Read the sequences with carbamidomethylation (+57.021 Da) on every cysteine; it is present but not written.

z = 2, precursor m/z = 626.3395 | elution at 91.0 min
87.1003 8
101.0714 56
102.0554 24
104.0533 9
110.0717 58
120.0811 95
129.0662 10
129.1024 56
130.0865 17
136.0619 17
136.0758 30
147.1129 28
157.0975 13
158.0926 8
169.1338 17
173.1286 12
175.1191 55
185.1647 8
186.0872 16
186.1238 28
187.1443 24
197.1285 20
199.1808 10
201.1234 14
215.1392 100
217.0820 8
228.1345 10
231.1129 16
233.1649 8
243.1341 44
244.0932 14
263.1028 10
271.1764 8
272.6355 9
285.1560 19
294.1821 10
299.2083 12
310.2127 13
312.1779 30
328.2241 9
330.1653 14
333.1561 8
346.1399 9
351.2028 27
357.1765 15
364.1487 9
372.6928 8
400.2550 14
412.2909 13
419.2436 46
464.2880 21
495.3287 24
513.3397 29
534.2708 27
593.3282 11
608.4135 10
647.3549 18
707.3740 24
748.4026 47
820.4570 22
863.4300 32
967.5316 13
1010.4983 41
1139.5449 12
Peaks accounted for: 101.0714 is immonium Q; 102.0554 is immonium E; 120.0811 is immonium F; 129.1024 is a2; 130.0865 is y1-17; 147.1129 is y1; 157.0975 is b2; 285.1560 is b3; 294.1821 is y2; 333.1561 is internal-GQF; 351.2028 is y3; 357.1765 is internal-LNE; 464.2880 is y4; 593.3282 is y5; 707.3740 is y6; 820.4570 is y7; 967.5316 is y8
Suggested sequence: VGQFLNELGFK [high]
Chemical formula: C59H90N14O16
Calculated monoisotopic mass: 1250.6659 Da
Explained intensity: 32%
Measured neutral mass: 1250.664 Da
Cleavage: one end was not made by the enzyme
Residues the ladder does not order: V1-G2

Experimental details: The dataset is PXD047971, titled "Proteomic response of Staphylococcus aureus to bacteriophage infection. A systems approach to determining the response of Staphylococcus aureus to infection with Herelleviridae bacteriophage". The sample under study is from Staphylococcus aureus. Cells were lysed with lysostaphin and deoxycholate, reduced with TCEP, alkylated with chloroacetamide, precipitated with chloroform-methanol, digested with trypsin and desalted on C18. Analysis was by nanoLC reversed-phase C18 on a Q Exactive HF-X with nano-ESI. Experimental condition: strain: SA191REV (sequence type 239); material: cells; medium: LB. Proteins were cut into peptides with trypsin.